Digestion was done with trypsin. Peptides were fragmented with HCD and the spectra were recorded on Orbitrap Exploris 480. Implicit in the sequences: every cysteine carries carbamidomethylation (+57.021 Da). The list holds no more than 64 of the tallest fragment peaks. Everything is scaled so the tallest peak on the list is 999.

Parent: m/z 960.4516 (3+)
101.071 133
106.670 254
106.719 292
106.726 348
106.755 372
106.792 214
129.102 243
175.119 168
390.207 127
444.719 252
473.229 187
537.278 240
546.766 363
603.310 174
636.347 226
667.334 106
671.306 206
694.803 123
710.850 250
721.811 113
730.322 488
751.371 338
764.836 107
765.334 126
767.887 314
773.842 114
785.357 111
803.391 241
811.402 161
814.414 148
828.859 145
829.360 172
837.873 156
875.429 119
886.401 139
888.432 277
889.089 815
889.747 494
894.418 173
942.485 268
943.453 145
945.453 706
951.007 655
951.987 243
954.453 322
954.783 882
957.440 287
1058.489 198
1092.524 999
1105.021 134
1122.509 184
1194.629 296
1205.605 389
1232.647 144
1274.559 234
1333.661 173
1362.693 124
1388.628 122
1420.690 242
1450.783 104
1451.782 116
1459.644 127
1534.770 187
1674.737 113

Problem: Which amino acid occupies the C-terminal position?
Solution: The residue is arginine (R).

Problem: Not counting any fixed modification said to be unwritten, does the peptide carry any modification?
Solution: Nope.

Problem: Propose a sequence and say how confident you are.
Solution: VDNRADNTATTDNASQIFGHDVFTNR - 0.99

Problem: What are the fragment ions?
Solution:
175.119 y_1
390.207 y_3
537.278 y_4
636.347 y_5
751.371 y_6
888.432 y_7
444.719 y_7++
945.453 y_8
473.229 y_8++
1092.524 y_9
546.766 y_9++
1205.605 y_10
603.310 y_10++
1333.661 y_11
667.334 y_11++
1420.690 y_12
710.850 y_12++
803.391 y_14++
1105.021 y_20++
889.089 y_24+++
671.306 b_6
785.357 b_7
886.401 b_8
957.440 b_9
1058.489 b_10
1274.559 b_12
694.803 b_13++
1459.644 b_14
730.322 b_14++
773.842 b_15++
1674.737 b_16
837.873 b_16++
894.418 b_17++
1122.509 b_21++
721.811 b_14-NH3++
764.836 b_15-H2O++
765.334 b_15-NH3++
828.859 b_16-H2O++
829.360 b_16-NH3++
954.453 parent-H2O+++
954.783 parent-NH3+++
101.071 imm(Q)